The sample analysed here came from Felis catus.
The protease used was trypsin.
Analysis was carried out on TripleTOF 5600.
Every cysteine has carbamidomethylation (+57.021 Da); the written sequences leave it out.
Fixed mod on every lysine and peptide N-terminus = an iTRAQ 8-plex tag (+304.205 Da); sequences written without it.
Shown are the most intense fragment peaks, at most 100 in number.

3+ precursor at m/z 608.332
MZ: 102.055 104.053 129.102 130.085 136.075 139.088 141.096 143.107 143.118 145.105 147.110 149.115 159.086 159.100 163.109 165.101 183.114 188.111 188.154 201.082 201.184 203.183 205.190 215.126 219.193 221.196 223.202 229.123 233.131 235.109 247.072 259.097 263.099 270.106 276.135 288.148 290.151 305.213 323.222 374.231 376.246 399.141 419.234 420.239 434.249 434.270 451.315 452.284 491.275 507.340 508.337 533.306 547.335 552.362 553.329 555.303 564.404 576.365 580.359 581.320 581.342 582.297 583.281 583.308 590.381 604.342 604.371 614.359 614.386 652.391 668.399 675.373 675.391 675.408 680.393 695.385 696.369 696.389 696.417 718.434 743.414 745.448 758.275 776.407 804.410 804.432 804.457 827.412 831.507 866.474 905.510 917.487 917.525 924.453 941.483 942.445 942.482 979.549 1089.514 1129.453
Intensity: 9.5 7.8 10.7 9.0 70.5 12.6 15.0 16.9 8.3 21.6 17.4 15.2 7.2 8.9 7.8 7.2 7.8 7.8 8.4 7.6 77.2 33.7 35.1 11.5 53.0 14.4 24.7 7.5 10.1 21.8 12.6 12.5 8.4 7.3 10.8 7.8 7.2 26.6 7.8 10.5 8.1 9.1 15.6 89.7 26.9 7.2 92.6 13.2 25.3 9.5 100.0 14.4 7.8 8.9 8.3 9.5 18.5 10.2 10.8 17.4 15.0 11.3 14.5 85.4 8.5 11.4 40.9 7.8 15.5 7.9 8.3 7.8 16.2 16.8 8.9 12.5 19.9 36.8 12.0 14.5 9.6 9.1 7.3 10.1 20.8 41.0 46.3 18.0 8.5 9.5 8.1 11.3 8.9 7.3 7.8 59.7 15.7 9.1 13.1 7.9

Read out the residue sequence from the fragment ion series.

The precursor, m/z 608.332 with charge state 3+, has neutral mass 1821.974 Da.

Series: y; read from: C-terminus; start: water plus a proton (19.018):
y1 451.315: +432.297 = K(+304.21)
y2 614.386: +163.071 = Y
y3 743.414: +129.028 = E
How far from the last y ion to MH+? 1079.57 = an open gap

In the b series, reading runs from the N-terminus and begins at a proton (1.007):
b1 434.249: +433.242 = E with the terminal +304.21
b2 491.275: +57.026 = G
b3 604.371: +113.096 = L/I
b4 675.391: +71.020 = A
b5 804.432: +129.041 = E
b6 917.525: +113.093 = L/I

b 917.525 plus y 743.414 differs from the neutral mass plus two protons by 163.05 = Y

The matching sequence is EGLAELYEYK, which has a calculated mass of 1821.997 Da. The steps do not tell L from I, so the letters chosen there are not shown by the ladders.

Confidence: 99%
Assigned peaks: imm E 102.055; imm Y 136.075; whole tag 305.213; b1 434.249; y1 451.315; b2 491.275; a3 576.365; b3 604.371; y2 614.386; b4 675.391; y9^2 695.385; y3 743.414; b5 804.432; b6 917.525